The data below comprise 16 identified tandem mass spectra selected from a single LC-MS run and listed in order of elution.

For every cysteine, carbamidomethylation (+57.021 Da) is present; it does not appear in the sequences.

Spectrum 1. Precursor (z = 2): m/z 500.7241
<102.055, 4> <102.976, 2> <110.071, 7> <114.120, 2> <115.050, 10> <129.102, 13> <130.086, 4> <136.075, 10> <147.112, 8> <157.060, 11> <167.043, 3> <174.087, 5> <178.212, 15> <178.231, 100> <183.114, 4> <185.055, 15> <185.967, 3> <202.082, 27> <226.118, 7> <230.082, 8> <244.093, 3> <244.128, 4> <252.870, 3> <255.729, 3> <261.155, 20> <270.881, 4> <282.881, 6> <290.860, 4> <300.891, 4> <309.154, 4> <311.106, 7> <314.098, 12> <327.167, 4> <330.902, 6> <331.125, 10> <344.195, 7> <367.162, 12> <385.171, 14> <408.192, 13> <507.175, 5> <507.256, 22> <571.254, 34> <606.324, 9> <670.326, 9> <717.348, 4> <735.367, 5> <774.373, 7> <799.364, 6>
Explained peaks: {"102.055": "Imm-E", "129.102": "y1-H2O", "130.086": "y1-NH3", "136.075": "Imm-Y", "147.112": "y1", "174.087": "a2", "185.055": "b2-NH3", "202.082": "b2", "244.128": "y2-NH3", "261.155": "y2", "314.098": "b3-NH3", "331.125": "b3", "344.195": "y3-CH4SO", "408.192": "y3", "507.256": "y4-CH4SO", "571.254": "y4", "606.324": "y5-CH4SO", "670.326": "y5", "735.367": "y6-CH4SO", "799.364": "y6"}
Match: SNEVYM(ox)NK, 99%
Cleavages seen: 6 of 7

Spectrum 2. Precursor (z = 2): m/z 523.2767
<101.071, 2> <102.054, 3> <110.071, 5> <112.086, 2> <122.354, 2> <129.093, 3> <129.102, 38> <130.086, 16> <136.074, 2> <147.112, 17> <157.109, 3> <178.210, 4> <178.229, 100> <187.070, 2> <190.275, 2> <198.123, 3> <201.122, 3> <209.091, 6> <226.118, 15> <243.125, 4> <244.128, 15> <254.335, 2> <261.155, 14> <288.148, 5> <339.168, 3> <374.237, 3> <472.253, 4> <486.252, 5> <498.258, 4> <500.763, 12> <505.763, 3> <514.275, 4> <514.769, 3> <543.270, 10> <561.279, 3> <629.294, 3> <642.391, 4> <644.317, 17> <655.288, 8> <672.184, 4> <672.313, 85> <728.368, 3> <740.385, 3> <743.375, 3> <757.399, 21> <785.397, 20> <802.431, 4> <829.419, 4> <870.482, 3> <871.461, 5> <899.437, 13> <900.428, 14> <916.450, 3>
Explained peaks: {"102.054": "Imm-E", "112.086": "Imm-R-NH3", "129.102": "y1-H2O", "130.086": "y1-NH3", "147.112": "y1", "187.070": "int(GE)", "244.128": "y2-NH3", "261.155": "y2", "288.148": "b2", "374.237": "y3", "486.252": "b4", "498.258": "int(PTGEI)", "514.275": "precursor-H2O^2+", "543.270": "b5", "644.317": "y6-NH3", "655.288": "b6-NH3", "672.313": "b6", "740.385": "y7-H2O", "757.399": "a7", "785.397": "b7", "899.437": "b8"}
Match: RMPTGEINK, 99%
Cleavages seen: 6 of 8

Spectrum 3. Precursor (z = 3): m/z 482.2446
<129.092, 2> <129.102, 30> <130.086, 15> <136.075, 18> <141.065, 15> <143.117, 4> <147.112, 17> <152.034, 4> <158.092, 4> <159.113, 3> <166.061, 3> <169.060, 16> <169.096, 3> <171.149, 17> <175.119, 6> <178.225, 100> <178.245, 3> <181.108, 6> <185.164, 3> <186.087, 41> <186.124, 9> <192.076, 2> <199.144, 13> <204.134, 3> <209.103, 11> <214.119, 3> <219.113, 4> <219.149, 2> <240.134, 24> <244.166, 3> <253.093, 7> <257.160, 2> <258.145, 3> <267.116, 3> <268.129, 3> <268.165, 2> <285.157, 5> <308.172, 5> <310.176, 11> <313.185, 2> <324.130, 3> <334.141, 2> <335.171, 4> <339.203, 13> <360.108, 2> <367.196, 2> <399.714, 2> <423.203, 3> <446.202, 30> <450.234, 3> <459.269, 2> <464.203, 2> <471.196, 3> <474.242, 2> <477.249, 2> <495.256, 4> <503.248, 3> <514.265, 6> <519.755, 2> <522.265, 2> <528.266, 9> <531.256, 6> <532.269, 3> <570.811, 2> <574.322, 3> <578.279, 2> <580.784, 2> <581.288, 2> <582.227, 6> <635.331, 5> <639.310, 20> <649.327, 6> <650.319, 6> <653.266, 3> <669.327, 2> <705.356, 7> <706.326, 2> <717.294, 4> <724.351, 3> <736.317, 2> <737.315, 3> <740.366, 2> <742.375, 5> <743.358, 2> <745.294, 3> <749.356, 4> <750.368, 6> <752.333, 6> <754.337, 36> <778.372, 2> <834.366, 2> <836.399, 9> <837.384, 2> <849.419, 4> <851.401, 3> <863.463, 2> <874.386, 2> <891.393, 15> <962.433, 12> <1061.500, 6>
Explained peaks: {"129.102": "y1-H2O", "130.086": "y1-NH3", "136.075": "Imm-Y", "147.112": "y1", "158.092": "a2", "169.060": "b2-NH3", "186.087": "b2", "257.160": "a3", "268.129": "b3-NH3", "285.157": "b3", "308.172": "int(VAH)", "310.176": "y2", "313.185": "int(NVV)", "324.130": "int(AHD)", "367.196": "b4-NH3", "446.202": "y8^2+", "495.256": "y4", "531.256": "y10^2+", "580.784": "y11^2+", "581.288": "y11^2+ isotope", "639.310": "y6", "737.315": "y7-NH3", "754.337": "y7", "891.393": "y8", "962.433": "y9", "1061.500": "y10"}
Match: ANVVVAHDGSGQYK, 99%
Cleavages seen: 10 of 13

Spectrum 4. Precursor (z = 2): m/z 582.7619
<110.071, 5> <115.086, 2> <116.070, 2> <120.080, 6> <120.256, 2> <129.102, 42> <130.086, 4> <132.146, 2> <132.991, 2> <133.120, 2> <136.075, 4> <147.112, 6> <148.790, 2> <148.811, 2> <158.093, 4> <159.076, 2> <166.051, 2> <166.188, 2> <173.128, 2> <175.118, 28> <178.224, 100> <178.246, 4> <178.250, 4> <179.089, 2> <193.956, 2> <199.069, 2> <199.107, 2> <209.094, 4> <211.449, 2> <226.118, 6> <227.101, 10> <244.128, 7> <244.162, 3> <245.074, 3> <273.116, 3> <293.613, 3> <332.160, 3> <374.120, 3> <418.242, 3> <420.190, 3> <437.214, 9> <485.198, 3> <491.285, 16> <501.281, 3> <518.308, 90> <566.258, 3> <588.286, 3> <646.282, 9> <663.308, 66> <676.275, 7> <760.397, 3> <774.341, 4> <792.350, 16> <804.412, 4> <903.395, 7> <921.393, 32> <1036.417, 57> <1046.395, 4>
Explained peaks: {"120.080": "Imm-F", "158.093": "y1-NH3", "175.118": "y1", "226.118": "b2-H2O", "227.101": "b2-NH3", "244.128": "b2", "245.074": "int(DE)", "273.116": "y2-NH3", "332.160": "y5^2+", "374.120": "int(DEE)", "420.190": "y3-NH3", "437.214": "y3", "566.258": "y4", "646.282": "y5-NH3", "663.308": "y5", "774.341": "y6-H2O", "792.350": "y6", "921.393": "y7", "1036.417": "y8"}
Match: KDEEPEFDR, 99%
Cleavages seen: 7 of 8

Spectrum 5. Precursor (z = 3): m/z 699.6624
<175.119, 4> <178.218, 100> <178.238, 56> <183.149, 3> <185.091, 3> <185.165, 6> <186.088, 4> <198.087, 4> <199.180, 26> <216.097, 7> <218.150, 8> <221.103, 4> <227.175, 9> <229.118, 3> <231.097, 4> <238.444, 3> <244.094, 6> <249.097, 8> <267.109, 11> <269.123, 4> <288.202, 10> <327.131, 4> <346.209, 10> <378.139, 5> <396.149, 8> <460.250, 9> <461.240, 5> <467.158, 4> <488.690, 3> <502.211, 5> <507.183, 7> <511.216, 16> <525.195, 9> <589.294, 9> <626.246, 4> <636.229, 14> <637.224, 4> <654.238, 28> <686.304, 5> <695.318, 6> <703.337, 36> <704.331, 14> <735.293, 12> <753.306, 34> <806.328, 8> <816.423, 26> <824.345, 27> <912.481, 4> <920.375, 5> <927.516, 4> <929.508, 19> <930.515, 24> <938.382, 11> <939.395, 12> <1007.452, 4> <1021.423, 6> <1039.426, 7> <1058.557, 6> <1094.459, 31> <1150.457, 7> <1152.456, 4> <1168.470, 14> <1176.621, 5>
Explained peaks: {"186.088": "int(AN)", "198.087": "int(NT-H2O)", "199.180": "int(LL-CO)", "216.097": "int(NT)", "218.150": "y2", "227.175": "int(LL)", "229.118": "int(EV)", "231.097": "int(TE)", "244.094": "int(NE)", "249.097": "b2-H2O", "267.109": "b2", "346.209": "y4", "378.139": "b3-H2O", "396.149": "b3", "460.250": "y5", "507.183": "b4-H2O", "511.216": "b9-H2O^2+", "525.195": "b4", "589.294": "y6", "626.246": "a5", "636.229": "b5-H2O", "654.238": "b5", "686.304": "y7-NH3", "703.337": "y7", "735.293": "b6-H2O", "753.306": "b6", "806.328": "b7-H2O", "816.423": "y8", "824.345": "b7", "912.481": "y9-NH3", "920.375": "b8-H2O", "929.508": "y9", "938.382": "b8", "1021.423": "b9-H2O", "1039.426": "b9", "1058.557": "y10", "1150.457": "b10-H2O", "1168.470": "b10"}
Match: EHEEEVANTELLNENGAAK, 99%
Cleavages seen: 15 of 18

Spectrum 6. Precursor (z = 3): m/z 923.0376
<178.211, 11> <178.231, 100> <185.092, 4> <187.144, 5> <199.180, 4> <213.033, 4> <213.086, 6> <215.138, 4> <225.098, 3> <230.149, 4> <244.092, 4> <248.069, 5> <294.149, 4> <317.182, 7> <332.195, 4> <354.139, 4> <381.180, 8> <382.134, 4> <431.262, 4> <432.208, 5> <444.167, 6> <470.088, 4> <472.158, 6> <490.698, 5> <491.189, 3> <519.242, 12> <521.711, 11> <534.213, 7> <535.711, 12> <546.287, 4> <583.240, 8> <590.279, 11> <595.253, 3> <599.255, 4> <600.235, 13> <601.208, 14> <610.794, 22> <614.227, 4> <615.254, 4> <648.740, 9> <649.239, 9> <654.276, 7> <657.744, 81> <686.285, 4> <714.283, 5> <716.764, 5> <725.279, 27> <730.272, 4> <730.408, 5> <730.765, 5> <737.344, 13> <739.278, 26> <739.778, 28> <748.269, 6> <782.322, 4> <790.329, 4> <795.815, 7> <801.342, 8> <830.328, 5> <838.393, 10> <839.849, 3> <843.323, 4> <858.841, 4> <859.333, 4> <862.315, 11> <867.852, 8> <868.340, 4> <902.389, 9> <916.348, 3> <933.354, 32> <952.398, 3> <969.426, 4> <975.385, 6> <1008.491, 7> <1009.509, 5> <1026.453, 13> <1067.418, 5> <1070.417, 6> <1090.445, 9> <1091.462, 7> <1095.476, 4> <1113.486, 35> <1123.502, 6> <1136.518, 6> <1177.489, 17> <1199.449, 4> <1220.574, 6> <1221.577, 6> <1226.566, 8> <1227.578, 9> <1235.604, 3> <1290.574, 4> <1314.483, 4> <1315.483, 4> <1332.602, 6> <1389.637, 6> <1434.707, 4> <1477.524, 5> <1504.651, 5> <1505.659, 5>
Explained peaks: {"230.149": "y2-CH4SO", "248.069": "b2", "294.149": "y2", "317.182": "y3-CH4SO", "354.139": "int(SHE)", "381.180": "y3", "382.134": "int(HED)", "432.208": "y4-CH4SO", "444.167": "a4", "472.158": "b4", "519.242": "y5-CH4SO", "535.711": "b9^2+", "583.240": "y5", "590.279": "y6-CH4SO", "600.235": "b10^2+", "601.208": "b5", "648.740": "b11-H2O^2+", "649.239": "b11-NH3^2+", "654.276": "y6", "657.744": "b11^2+", "730.272": "b6-H2O", "730.765": "b12-NH3^2+", "737.344": "y7-CH4SO", "739.278": "b12^2+", "739.778": "b12^2+ isotope", "748.269": "b6", "795.815": "b13^2+", "801.342": "y7", "830.328": "b14-H2O^2+", "838.393": "y8-CH4SO", "858.841": "b15-H2O^2+", "859.333": "b15-NH3^2+", "862.315": "b7", "867.852": "b15^2+", "902.389": "y8", "933.354": "b8", "975.385": "b17-NH3^2+", "1026.453": "y10-CH4SO", "1070.417": "b9", "1090.445": "y10", "1113.486": "y11-CH4SO", "1177.489": "y11", "1199.449": "b10", "1226.566": "y12-CH4SO", "1227.578": "y12-CH4SO isotope", "1290.574": "y12", "1314.483": "b11", "1315.483": "b11 isotope", "1389.637": "y13-CH4SO", "1477.524": "b12"}
Match: SCSHEFNAHEDYISGMTFASDSM(ox)K, 99%
Cleavages seen: 19 of 23

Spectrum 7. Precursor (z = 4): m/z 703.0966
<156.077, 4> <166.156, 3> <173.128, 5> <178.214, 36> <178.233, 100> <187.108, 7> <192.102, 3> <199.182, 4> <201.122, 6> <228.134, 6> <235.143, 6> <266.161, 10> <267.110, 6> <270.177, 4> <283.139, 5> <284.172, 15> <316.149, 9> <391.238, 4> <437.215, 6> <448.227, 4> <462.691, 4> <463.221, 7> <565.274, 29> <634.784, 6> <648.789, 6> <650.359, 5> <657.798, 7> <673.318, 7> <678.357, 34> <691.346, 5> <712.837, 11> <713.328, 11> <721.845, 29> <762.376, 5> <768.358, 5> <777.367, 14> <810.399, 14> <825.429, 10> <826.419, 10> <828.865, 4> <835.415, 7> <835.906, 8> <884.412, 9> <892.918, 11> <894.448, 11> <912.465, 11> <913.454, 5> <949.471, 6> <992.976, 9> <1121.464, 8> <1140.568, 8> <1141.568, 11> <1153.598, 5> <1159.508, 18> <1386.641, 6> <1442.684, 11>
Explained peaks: {"173.128": "int(SI-CO)", "201.122": "int(SI)", "228.134": "int(VQ)", "266.161": "y2-H2O", "267.110": "b2", "283.139": "b5^2+", "284.172": "y2", "316.149": "int(SID)", "437.215": "b4", "448.227": "b8-NH3^2+", "463.221": "int(FSID)", "565.274": "b5", "650.359": "a6", "673.318": "y13^2+", "678.357": "b6", "712.837": "y14-H2O^2+", "713.328": "y14-NH3^2+", "721.845": "y14^2+", "777.367": "y15-NH3^2+", "825.429": "b7", "835.415": "y16^2+", "884.412": "y17-NH3^2+", "892.918": "y17^2+", "894.448": "b8-H2O", "912.465": "b8", "949.471": "y18^2+", "992.976": "y19^2+", "1140.568": "b10", "1141.568": "b10 isotope", "1442.684": "y14"}
Match: HEGLQIFSIDVQPNGERFATGGGDHK, 90%
Cleavages seen: 11 of 25

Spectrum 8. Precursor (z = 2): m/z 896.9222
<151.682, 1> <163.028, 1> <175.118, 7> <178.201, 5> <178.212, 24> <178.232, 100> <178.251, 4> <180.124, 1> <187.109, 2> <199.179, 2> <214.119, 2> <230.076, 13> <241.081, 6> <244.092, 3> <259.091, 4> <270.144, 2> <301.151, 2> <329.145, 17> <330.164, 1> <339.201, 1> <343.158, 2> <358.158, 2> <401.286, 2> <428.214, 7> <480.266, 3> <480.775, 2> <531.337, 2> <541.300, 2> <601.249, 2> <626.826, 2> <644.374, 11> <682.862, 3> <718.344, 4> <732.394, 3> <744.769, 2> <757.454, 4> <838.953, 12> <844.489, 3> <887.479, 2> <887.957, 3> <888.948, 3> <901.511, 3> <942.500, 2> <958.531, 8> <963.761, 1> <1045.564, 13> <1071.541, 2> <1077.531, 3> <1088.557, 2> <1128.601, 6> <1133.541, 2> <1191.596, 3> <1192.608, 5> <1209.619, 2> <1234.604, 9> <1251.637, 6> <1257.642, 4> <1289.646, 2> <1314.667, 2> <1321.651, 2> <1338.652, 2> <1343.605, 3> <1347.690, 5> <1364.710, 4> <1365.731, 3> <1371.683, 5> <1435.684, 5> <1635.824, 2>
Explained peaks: {"175.118": "y1", "241.081": "b2-H2O", "244.092": "int(GGE)", "259.091": "b2", "330.164": "a3", "343.158": "int(EVN)", "358.158": "b3", "401.286": "y3", "601.249": "b5", "644.374": "y6", "718.344": "y14^2+", "757.454": "y7", "844.489": "y8", "901.511": "y9", "958.531": "y10", "1045.564": "y11", "1128.601": "y12-CH4SO", "1192.608": "y12", "1257.642": "y13-CH4SO", "1321.651": "y13", "1371.683": "y14-CH4SO", "1435.684": "y14"}
Match: (ac)-SEVNEM(ox)SGGSIGGELLR, 99%
Cleavages seen: 12 of 16

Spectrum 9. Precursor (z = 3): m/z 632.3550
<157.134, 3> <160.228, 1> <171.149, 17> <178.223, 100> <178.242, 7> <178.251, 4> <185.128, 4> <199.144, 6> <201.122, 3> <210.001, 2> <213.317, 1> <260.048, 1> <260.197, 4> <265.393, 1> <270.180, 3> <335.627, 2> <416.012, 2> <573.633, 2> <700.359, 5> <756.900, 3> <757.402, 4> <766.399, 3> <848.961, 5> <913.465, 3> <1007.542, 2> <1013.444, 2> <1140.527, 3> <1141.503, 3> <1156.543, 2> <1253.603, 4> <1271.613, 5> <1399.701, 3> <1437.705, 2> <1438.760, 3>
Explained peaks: {"171.149": "a2", "199.144": "b2", "260.197": "y2", "270.180": "b3", "700.359": "y11^2+", "756.900": "y12^2+", "757.402": "y12^2+ isotope", "766.399": "y6", "848.961": "y14^2+", "913.465": "y7", "1253.603": "y10-H2O", "1271.613": "y10", "1399.701": "y11"}
Match: VVALIKDDKFDDYLIK, 99%
Cleavages seen: 8 of 15

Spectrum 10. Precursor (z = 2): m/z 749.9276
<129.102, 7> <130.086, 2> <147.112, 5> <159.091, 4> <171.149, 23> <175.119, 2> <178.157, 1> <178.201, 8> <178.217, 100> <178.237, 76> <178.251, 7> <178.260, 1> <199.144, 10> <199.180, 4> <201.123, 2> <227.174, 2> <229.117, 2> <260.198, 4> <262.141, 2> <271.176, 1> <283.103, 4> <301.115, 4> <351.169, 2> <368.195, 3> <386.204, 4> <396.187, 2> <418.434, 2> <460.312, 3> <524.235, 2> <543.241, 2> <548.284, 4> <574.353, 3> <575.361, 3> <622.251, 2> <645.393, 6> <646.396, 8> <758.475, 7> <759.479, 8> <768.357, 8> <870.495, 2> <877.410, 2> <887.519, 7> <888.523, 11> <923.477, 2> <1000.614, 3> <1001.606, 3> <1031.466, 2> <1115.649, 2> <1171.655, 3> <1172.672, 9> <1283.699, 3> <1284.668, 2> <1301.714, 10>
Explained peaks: {"129.102": "y1-H2O", "130.086": "y1-NH3", "147.112": "y1", "171.149": "a2", "199.144": "b2", "260.198": "y2", "283.103": "int(EGN-H2O)", "301.115": "int(EGN)", "386.204": "int(IANS)", "460.312": "y4", "574.353": "y5", "645.393": "y6", "758.475": "y7", "870.495": "y8-NH3", "887.519": "y8", "1000.614": "y9", "1171.655": "y11"}
Match: VVEGNLEIANSLLK, 99%
Cleavages seen: 10 of 13

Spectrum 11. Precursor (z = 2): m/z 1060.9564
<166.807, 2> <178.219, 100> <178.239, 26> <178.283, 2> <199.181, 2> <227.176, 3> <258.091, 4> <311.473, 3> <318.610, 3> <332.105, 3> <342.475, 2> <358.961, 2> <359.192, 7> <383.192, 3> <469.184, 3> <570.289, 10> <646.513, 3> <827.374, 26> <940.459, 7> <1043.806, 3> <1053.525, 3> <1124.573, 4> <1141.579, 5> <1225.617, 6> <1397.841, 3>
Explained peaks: {"332.105": "b3", "359.192": "y3", "469.184": "int(PCPN)", "570.289": "y5", "827.374": "y7", "940.459": "y8", "1053.525": "y9", "1124.573": "y10", "1225.617": "y11"}
Match: NGCCCMITAIIPCPNPDK, 90%
Cleavages seen: 8 of 17

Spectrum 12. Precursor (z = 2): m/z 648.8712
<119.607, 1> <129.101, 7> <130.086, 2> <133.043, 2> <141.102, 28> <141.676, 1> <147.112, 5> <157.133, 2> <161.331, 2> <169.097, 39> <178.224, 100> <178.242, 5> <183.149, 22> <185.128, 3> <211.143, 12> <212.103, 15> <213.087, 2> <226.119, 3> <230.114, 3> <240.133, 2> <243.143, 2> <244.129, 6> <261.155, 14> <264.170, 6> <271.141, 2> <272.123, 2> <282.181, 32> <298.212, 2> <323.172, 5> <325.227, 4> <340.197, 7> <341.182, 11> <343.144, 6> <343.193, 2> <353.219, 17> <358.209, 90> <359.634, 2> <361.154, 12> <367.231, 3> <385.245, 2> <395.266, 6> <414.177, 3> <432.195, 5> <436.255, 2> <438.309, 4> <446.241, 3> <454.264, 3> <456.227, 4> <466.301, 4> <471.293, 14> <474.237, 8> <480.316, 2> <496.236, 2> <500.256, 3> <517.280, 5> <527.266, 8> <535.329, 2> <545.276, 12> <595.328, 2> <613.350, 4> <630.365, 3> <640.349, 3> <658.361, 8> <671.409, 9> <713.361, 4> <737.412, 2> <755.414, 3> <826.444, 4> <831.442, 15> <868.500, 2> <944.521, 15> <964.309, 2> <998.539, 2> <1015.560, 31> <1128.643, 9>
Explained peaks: {"129.101": "y1-H2O", "130.086": "y1-NH3", "133.043": "Imm-C(cam)", "141.102": "a2", "147.112": "y1", "157.133": "int(IA-CO)", "169.097": "b2", "183.149": "int(PI-CO)", "185.128": "int(IA)", "211.143": "int(PI)", "212.103": "int(PN)", "243.143": "y2-H2O", "244.129": "y2-NH3", "261.155": "y2", "264.170": "b3-H2O", "282.181": "b3", "298.212": "int(IAL)", "340.197": "y3-H2O", "341.182": "y3-NH3", "343.144": "int(LCS-H2O)", "353.219": "b4", "358.209": "y3", "361.154": "int(LCS)", "395.266": "int(PIAL)", "438.309": "a5", "454.264": "y4-NH3", "466.301": "b5", "471.293": "y4", "474.237": "int(LCSL)", "613.350": "y11^2+", "640.349": "precursor-NH3^2+", "671.409": "y6", "713.361": "b7", "826.444": "b8", "831.442": "y7", "944.521": "y8", "998.539": "y9-NH3", "1015.560": "y9", "1128.643": "y10"}
Match: APIALCSLLPNK, 99%
Cleavages seen: 11 of 11

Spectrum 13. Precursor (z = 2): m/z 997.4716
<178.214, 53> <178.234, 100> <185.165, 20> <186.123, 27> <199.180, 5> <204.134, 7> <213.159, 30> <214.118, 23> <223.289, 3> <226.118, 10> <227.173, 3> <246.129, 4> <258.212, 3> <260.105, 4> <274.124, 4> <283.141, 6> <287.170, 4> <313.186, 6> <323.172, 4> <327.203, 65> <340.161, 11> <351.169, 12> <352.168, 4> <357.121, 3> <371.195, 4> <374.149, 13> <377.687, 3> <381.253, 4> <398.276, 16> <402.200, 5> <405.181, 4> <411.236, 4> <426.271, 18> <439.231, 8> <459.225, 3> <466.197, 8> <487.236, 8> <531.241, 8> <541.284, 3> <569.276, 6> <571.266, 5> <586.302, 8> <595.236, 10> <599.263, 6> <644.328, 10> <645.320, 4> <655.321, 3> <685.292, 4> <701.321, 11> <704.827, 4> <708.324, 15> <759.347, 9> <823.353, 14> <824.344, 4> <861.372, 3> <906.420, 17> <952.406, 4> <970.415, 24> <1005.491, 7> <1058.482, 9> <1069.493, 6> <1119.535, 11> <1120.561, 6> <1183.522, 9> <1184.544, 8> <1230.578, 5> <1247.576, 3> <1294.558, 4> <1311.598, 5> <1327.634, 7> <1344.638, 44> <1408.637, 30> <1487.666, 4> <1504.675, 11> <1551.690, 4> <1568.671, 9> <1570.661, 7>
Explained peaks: {"185.165": "a2", "186.123": "y2-H2O", "204.134": "y2", "213.159": "b2", "287.170": "y3-CH4SO", "313.186": "int(VNV)", "327.203": "b3", "340.161": "int(PQN)", "351.169": "y3", "374.149": "int(NVC)", "398.276": "a4", "402.200": "y4-CH4SO", "426.271": "b4", "439.231": "int(PQNV)", "466.197": "y4", "531.241": "y5-CH4SO", "569.276": "b5-NH3", "586.302": "b5", "595.236": "y5", "644.328": "y6-CH4SO", "701.321": "int(PQNVFD)", "704.827": "y12^2+", "708.324": "y6", "759.347": "y7-CH4SO", "823.353": "y7", "906.420": "y8-CH4SO", "952.406": "y8-H2O", "970.415": "y8", "1005.491": "y9-CH4SO", "1069.493": "y9", "1119.535": "y10-CH4SO", "1183.522": "y10", "1294.558": "y11-NH3", "1311.598": "y11", "1344.638": "y12-CH4SO", "1408.637": "y12", "1504.675": "y13-CH4SO", "1568.671": "y13"}
Match: LVNVCPQNVFDIEDM(ox)GK, 99%
Cleavages seen: 14 of 16

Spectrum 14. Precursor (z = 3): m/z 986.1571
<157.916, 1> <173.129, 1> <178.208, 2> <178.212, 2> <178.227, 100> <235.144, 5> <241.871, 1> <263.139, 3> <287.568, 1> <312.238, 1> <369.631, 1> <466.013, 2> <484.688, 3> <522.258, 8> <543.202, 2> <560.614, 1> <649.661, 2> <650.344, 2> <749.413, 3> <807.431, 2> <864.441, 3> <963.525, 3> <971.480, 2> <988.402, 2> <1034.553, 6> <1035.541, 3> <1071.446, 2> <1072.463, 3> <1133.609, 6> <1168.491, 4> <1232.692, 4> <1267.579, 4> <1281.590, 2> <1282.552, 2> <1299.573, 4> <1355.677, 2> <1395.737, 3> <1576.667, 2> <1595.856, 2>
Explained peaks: {"235.144": "a2", "263.139": "b2", "522.258": "y4", "543.202": "int(PSGDGE)", "650.344": "y5", "749.413": "y6", "864.441": "y7", "963.525": "y8", "1034.553": "y9", "1133.609": "y10", "1232.692": "y11", "1395.737": "y12", "1595.856": "y14"}
Match: VYPSGDGEGQGNSLSLYVVAVDVKPYDK, 90%
Cleavages seen: 11 of 27

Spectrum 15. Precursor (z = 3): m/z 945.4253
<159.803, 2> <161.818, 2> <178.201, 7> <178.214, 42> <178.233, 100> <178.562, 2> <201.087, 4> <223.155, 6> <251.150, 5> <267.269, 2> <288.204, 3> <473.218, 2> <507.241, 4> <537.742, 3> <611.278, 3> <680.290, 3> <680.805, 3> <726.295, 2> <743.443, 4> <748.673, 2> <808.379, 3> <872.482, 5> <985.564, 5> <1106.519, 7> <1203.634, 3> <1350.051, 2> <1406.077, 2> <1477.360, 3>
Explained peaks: {"223.155": "a2", "251.150": "b2", "473.218": "b7^2+", "507.241": "y5", "537.742": "b8^2+", "611.278": "b9^2+", "726.295": "b11-NH3^2+", "808.379": "b6", "1106.519": "y10"}
Match: HLWQNEHEFCSFIGDLWQSGSEK, 90%
Cleavages seen: 7 of 22

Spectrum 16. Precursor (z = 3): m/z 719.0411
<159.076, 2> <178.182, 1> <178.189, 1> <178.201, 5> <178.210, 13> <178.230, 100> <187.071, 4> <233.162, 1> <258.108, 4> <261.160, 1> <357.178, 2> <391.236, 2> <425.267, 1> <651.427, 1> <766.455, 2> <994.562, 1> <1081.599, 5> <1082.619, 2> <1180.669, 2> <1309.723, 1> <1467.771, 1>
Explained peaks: {"159.076": "a2", "187.071": "b2", "258.108": "b3", "261.160": "y4-NH3^2+", "357.178": "b4", "425.267": "y3", "651.427": "y5", "766.455": "y6", "994.562": "y8", "1081.599": "y9", "1180.669": "y10", "1309.723": "y11", "1467.771": "y13"}
Match: DAAVISMGTEVSDLDLLHIR, 99%
Cleavages seen: 11 of 19
Protein's organism: Arabidopsis thaliana

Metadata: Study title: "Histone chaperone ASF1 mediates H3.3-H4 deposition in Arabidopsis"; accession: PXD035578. Sample source (organism): Arabidopsis thaliana. Conditions of this sample: strain: Col-0; method: IP-MS, 140 min gradient, Orbitrap. Cleavage enzyme: trypsin. Fragmentation was done with HCD.